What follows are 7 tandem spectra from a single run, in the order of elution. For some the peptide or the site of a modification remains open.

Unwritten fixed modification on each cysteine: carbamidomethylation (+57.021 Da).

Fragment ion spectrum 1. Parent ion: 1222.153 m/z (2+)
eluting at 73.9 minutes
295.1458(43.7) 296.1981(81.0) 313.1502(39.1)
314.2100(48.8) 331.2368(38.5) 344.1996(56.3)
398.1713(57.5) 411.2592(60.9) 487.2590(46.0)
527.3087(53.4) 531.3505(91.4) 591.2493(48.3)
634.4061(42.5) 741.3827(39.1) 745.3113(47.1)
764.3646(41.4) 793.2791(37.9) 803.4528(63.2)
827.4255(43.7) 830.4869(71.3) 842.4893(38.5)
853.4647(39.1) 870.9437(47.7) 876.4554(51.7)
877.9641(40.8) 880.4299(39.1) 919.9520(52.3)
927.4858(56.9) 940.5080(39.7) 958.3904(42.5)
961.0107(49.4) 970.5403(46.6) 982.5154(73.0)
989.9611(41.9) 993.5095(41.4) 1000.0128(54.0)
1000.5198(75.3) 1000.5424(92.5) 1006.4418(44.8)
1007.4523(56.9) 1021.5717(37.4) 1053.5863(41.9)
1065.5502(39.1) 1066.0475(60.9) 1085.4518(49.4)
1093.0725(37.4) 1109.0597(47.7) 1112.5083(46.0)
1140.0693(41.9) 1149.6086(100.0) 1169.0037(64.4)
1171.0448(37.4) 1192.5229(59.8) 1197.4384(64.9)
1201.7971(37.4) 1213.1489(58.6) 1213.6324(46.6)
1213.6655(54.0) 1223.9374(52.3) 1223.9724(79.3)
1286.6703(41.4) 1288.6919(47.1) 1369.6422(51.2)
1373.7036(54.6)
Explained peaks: 331.2368 y3 +ALK, 803.4528 y7, 1021.5717 y9 +AF, 1149.6086 y10 +Q, 1286.6703 y11 +H, 1373.7036 y12 +S, 1000.0128 y18 2+, 1065.5502 y19 2+ +M, 1109.0597 y20 2+ +S, 314.2100 b3 +LIS, 296.1981 b3-H2O, 853.4647 b8-NH3, 1140.0693 b21-H2O 2+, 1213.1489 prec-H2O 2+, 1213.6324 prec-NH3 2+, 313.1502 internal PNT, 1000.5198 y18 2+ isotope, 1066.0475 y19 2+ isotope
First choice: LISMPNTIVTSHQAFLTEEALK
Probability correct: 0.90
Other contenders: none
Mods: none
Cleavages seen: 9 of 21
Residues whose order the peaks leave open: P5-T10, A14-F15, L16-E19, A20-K22

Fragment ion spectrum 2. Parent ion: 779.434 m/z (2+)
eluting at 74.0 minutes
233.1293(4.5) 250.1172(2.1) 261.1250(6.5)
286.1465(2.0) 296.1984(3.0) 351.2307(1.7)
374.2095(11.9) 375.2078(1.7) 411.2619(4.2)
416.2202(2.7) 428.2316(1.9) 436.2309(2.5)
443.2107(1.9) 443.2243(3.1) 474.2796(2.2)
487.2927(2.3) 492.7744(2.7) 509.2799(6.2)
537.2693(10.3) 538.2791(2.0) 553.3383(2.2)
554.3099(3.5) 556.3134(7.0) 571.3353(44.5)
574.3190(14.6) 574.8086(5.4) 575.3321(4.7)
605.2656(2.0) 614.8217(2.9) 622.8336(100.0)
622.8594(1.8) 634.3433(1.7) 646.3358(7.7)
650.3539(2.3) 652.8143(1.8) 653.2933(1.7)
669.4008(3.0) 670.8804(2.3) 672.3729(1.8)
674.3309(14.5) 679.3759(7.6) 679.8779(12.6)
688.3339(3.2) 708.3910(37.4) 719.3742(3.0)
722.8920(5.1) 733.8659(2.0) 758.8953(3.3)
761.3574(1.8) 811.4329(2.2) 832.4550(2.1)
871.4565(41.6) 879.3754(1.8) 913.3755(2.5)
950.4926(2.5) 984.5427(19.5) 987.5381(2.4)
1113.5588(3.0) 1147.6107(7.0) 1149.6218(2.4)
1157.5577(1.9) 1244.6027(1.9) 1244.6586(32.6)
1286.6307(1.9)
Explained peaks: 474.2796 y3 +WIR, 571.3353 y4 +P, 708.3910 y5 +H, 871.4565 y6 +Y, 436.2309 y6 2+, 984.5427 y7 +L, 492.7744 y7 2+, 1147.6107 y8 +Y, 1244.6586 y9 +P, 622.8336 y9 2+, 679.3759 y10 2+ +I, 722.8920 y11 2+ +S, 411.2619 b4, 574.3190 b5 +Y, 987.5381 b8 +LYH, 554.3099 y4-NH3, 296.1984 b3-H2O, 556.3134 b5-H2O, 669.4008 b6-H2O, 832.4550 b7-H2O, 233.1293 internal PY-CO, 261.1250 internal PY, 374.2095 internal IPY, 487.2927 internal IPYL, 537.2693 internal PYLY, 674.3309 internal PYLYH
First choice: LSIPYLYHPWIR
Probability correct: 0.99
Other contenders: none
Mods: none
Cleavages seen: 9 of 11
Residues whose order the peaks leave open: W10-R12

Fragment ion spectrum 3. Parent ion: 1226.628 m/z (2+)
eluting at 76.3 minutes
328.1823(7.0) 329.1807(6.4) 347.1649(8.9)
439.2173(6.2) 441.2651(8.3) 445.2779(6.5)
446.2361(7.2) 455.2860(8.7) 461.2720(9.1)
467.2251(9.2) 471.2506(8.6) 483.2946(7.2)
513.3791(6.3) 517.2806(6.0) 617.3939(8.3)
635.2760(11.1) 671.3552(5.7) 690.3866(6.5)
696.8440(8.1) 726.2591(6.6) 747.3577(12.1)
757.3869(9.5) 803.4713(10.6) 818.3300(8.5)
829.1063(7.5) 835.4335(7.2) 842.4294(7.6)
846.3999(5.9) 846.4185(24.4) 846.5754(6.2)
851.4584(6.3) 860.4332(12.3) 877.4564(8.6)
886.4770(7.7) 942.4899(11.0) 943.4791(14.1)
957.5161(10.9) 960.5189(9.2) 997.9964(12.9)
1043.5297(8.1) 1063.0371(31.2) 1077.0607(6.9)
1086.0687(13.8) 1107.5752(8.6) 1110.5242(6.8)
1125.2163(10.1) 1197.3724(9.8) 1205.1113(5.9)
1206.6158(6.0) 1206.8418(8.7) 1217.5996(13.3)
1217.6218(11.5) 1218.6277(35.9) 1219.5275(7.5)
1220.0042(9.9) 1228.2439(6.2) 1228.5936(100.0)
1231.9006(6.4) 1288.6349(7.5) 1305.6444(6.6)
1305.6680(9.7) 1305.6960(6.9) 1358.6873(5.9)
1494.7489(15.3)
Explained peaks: 347.1649 y3 +GDR, 446.2361 y4 +V, 517.2806 y5 +A, 886.4770 y8 +QIQ, 957.5161 y9 +A, 1305.6680 y12 +PNH, 696.8440 y13 2+ +S, 877.4564 y16 2+ +FIT, 1063.0371 y19 2+ +LEE, 328.1823 b3 +LVD, 441.2651 b4 +L, 846.4185 b7 +EEF, 1358.6873 b12, 1288.6349 y12-NH3, 997.9964 y18-NH3 2+, 1217.6218 prec-H2O 2+
First choice: LVDLEEFITSPNHAQIQAVGDR
Probability correct: 0.99
Other contenders: none
Mods: none
Cleavages seen: 12 of 21
Residues whose order the peaks leave open: L1-D3, I8-T9, P11-N12, Q15-Q17, G20-R22

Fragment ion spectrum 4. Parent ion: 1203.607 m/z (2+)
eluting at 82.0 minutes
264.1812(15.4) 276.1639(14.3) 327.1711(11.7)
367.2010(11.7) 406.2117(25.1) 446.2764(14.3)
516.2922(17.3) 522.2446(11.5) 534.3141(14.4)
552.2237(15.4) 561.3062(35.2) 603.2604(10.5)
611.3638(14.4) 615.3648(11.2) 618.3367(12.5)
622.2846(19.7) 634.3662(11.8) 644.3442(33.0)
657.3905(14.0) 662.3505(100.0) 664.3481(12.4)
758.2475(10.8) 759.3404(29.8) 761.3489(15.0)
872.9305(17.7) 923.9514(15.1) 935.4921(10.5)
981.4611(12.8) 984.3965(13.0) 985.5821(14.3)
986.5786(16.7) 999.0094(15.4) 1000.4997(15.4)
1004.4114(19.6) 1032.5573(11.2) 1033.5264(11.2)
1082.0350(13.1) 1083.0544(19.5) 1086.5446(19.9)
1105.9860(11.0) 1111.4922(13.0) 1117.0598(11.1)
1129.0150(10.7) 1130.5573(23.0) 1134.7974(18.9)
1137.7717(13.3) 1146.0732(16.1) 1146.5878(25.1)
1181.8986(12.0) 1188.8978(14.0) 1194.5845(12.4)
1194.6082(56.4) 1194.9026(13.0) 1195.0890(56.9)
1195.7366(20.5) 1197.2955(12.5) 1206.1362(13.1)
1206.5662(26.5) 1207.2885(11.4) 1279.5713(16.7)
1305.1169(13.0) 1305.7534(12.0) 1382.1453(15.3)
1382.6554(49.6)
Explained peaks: 406.2117 y3 +CVK, 622.2846 y5 +TD, 759.3404 y6 +H, 1279.5713 y10, 872.9305 y15 2+, 1082.0350 y19 2+, 1146.0732 y20 2+ +K, 561.3062 b5, 662.3505 b6 +T, 985.5821 b9 +PLL, 1130.5573 b20 2+, 644.3442 b6-H2O, 1194.6082 prec-H2O 2+, 1195.0890 prec-NH3 2+, 446.2764 internal KFGL, 986.5786 b9 isotope
First choice: DKFGLTPLLAAIYEDHTDCVK
Probability correct: 0.99
Other contenders: none
Mods: only the fixed ones
Cleavages seen: 10 of 20
Residues whose order the peaks leave open: F3-L5, P7-L9, I12-D15, T17-D18, C19-V20

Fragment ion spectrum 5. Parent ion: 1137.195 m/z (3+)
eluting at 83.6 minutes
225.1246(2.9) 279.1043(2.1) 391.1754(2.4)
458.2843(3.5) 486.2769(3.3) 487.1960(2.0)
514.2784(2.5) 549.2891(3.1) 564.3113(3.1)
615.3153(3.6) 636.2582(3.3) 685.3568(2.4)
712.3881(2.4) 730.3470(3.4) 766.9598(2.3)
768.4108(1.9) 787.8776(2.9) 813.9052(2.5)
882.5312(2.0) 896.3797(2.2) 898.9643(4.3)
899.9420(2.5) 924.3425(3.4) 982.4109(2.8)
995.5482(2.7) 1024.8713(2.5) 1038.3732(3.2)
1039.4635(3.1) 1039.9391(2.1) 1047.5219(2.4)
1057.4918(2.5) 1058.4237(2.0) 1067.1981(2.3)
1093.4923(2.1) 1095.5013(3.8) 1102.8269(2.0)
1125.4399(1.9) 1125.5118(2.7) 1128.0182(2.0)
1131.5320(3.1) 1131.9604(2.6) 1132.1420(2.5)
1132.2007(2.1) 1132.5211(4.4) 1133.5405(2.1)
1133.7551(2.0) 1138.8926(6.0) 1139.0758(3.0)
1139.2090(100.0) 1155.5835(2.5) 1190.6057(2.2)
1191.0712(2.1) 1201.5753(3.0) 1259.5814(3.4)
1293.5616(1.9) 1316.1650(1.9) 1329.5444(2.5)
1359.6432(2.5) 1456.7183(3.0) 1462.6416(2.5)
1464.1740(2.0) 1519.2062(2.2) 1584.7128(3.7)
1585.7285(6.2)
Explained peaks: 549.2891 y10 2+, 982.4109 y18 2+, 1095.5013 y20 2+ +IL, 1201.5753 y22 2+ +LV, 1462.6416 y26 2+, 1519.2062 y27 2+ +L, 486.2769 b4, 615.3153 b5 +E, 730.3470 b6 +D, 1131.5320 prec-NH3 3+
First choice: MQILEDYDLVILCDDSGSMNTPIHGTTTNR
Probability correct: 0.90
Other contenders: none
Mods: only the fixed ones
Cleavages seen: 8 of 29
Residues whose order the peaks leave open: M1-I3, Y7-D8, L9-V10, C13-N20, T21-R30

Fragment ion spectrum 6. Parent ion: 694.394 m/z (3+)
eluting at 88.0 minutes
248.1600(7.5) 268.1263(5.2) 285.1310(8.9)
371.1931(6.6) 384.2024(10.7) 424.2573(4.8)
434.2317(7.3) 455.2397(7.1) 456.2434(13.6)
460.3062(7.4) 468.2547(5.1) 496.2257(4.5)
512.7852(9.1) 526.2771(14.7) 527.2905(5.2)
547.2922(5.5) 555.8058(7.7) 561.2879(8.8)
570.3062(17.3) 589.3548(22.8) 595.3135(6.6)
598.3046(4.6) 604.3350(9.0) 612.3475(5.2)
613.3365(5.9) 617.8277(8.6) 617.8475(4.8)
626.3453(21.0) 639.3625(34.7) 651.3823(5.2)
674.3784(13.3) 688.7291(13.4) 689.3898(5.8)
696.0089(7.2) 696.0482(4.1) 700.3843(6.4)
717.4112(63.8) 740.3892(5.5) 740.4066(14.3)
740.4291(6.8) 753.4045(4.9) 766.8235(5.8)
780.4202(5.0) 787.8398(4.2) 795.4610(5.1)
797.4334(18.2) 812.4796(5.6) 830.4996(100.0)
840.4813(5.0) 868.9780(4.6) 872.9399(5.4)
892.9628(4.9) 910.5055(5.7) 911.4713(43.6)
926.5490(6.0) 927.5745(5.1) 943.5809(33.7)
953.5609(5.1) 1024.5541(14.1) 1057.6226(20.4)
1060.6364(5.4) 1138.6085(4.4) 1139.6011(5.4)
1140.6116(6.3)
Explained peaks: 248.1600 y2 +TK, 460.3062 y4 +LV, 589.3548 y5 +E, 717.4112 y6 +Q, 830.4996 y7 +L, 943.5809 y8 +I, 1057.6226 y9 +N, 285.1310 b2 +FH, 384.2024 b3 +V, 455.2397 b4 +A, 526.2771 b5 +A, 639.3625 b6 +L, 740.4066 b7 +T, 797.4334 b8 +G, 911.4713 b9 +N, 456.2434 b9 2+, 1024.5541 b10 +L, 512.7852 b10 2+, 1138.6085 b11 +N, 626.3453 b12 2+ +I, 700.3843 y6-NH3, 812.4796 y7-H2O, 926.5490 y8-NH3, 840.4813 y16-H2O 2+, 561.2879 b11-NH3 2+, 617.8277 b12-NH3 2+, 674.3784 b13-NH3 2+, 688.7291 prec-NH3 3+, 371.1931 internal LQE
First choice: FHVAALTGNLNILQELVTK
Probability correct: 0.99
Other contenders: none
Mods: none
Cleavages seen: 15 of 18
Residues whose order the peaks leave open: F1-H2, L16-V17, T18-K19

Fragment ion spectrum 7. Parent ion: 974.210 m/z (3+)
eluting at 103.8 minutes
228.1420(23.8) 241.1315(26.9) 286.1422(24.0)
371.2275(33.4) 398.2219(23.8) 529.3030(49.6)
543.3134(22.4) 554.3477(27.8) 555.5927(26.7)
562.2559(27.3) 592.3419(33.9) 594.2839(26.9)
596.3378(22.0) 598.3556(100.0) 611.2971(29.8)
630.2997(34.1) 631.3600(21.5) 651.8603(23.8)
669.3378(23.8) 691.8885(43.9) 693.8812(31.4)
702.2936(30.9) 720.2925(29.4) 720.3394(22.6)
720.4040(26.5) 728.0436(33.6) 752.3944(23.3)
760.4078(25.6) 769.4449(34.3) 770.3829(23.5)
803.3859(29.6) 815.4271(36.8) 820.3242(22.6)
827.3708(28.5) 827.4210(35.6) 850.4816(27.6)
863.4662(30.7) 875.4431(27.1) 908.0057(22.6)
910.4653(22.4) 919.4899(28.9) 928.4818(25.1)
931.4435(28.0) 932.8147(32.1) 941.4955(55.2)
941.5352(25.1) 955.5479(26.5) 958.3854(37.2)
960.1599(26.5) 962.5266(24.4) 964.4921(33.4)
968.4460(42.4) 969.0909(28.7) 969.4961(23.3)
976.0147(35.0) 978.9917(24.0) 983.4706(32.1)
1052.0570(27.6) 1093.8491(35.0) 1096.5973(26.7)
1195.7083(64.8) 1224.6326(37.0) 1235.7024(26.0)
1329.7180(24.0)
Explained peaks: 1195.7083 y10, 598.3556 y10 2+, 769.4449 y13 2+ +VGW, 529.3030 b6, 976.0147 y17-NH3 2+
First choice: ASLSGITPLLMVAEVGWPDILDILLQR
Probability correct: 0.60
Other contenders: none

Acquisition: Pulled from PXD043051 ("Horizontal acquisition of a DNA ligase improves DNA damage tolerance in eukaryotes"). The sample derives from Adineta vaga. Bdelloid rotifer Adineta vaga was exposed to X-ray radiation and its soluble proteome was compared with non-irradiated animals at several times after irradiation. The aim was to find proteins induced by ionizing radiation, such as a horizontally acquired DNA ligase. enzyme=trypsin. Instrument | timsTOF Pro.